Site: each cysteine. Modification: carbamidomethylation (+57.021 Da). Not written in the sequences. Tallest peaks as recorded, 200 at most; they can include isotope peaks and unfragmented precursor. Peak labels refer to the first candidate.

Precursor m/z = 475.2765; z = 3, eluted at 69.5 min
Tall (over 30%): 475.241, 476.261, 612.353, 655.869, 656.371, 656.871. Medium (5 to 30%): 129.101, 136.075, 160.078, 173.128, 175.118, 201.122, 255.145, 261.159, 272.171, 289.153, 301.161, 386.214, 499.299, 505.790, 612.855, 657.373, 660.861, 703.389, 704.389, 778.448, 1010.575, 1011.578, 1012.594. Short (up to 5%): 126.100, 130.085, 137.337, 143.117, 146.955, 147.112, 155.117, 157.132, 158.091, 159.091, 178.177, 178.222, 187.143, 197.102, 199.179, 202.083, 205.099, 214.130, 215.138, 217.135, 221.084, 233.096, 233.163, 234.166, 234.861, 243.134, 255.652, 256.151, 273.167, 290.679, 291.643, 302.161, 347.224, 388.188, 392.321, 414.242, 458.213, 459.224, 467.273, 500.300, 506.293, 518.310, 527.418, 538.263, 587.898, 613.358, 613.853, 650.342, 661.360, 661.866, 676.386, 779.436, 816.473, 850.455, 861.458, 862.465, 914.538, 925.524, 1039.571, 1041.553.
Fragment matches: 175.12 y1 +R; 272.17 y2 +P; 386.21 y3 +N; 499.30 y4 +L; 703.39 y6 +GF; 816.47 y7 +L; 1010.58 y9 +PP; 505.79 y9^2; 612.35 y11^2 +GR; 655.87 y12^2 +S; 201.12 b2 +LS; 414.24 b4 +GR; 778.45 b8; 925.52 b9 +F; 158.09 y1-17; 255.15 y2-17; 173.13 a2; 214.13 internal-GR; 233.16 internal-FL-28; 261.16 internal-FL; 301.16 internal-SGR; 302.16 internal-SGR M+1; 500.30 y4 M+1; 506.29 y9^2 M+1; 612.86 y11^2 M+1; 613.36 y11^2 M+2; 656.37 y12^2 M+1; 656.87 y12^2 M+2; 657.37 y12^2 M+3; 704.39 y6 M+1; 1011.58 y9 M+1
Best candidate: LSGRPPLGFLNPR
Assignment confidence: secure
Precursor mass error: -1.3 ppm; Explained intensity: 64%; Cleavages seen: 10 of 12; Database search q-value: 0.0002; Protein: Tripeptidyl-peptidase 1 (TPP1, O14773); Taxon: Homo sapiens; Neutral mass: 1422.808 Da

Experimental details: Sample from Homo sapiens. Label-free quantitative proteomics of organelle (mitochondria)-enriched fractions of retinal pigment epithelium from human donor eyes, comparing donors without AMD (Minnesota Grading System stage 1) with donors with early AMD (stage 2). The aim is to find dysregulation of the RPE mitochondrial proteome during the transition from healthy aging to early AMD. Recorded for this sample: material: retinal pigment epithelium, organelle-enriched fraction; clinical group: early AMD (Minnesota Grading System stage 2). Protease for the digest: trypsin. The instrument was Orbitrap Fusion Lumos.